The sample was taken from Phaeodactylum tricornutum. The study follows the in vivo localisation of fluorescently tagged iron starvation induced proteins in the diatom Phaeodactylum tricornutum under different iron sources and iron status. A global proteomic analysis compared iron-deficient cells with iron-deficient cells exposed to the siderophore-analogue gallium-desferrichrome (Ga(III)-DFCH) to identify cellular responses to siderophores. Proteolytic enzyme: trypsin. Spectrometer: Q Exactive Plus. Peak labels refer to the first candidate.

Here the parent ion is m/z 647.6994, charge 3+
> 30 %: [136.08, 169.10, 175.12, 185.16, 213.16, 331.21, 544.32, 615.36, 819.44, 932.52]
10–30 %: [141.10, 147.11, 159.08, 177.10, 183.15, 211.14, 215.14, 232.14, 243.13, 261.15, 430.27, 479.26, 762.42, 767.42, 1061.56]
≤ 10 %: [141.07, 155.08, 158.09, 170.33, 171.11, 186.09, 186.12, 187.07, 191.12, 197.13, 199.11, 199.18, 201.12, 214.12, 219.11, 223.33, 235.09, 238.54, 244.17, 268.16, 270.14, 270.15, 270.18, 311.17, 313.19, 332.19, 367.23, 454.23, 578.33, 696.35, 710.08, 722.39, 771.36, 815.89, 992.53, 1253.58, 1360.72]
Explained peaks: 175.12: y1 +R, 232.14: y2 +G, 331.21: y3 +V, 430.27: y4 +V, 544.32: y5 +N, 615.36: y6 +A, 762.42: y7 +F, 819.44: y8 +G, 932.52: y9 +L, 1061.56: y10 +E, 1360.72: y13 +GEL, 213.16: b2 +VL, 767.42: b8, 158.09: y1-17, 185.16: a2, 141.10: int(PA-28), 159.08: int(GE-28), 169.10: int(PA), 171.11: int(AV), 186.09: int(AN), 186.12: int(NV-28), 187.07: int(GE), 191.12: int(FA-28), 197.13: int(LT-18), 199.11: int(TP), 214.12: int(NV), 215.14: int(LT), 219.11: int(FA), 243.13: int(EL), 268.16: int(PAV), 270.14: int(TPA), 454.23: int(PAVGE)
Leading candidate: VLTPAVGELELGFANVVGR (99%)
Elemental formula: C88H145N23O26 | Theoretical neutral mass: 1940.0731 Da | Error: +1.7 ppm | Share of listed intensity explained: 70% | Bond coverage: 13 of 18 | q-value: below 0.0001 | Protein match: Thioredoxin domain-containing protein (PHATRDRAFT_49153, B7G9N6) | Protein positions: 374-392 | Species: Phaeodactylum tricornutum | Measured neutral mass: 1940.076 Da | Residues the ladder does not order: V1-L2, T3-V6, G7-E8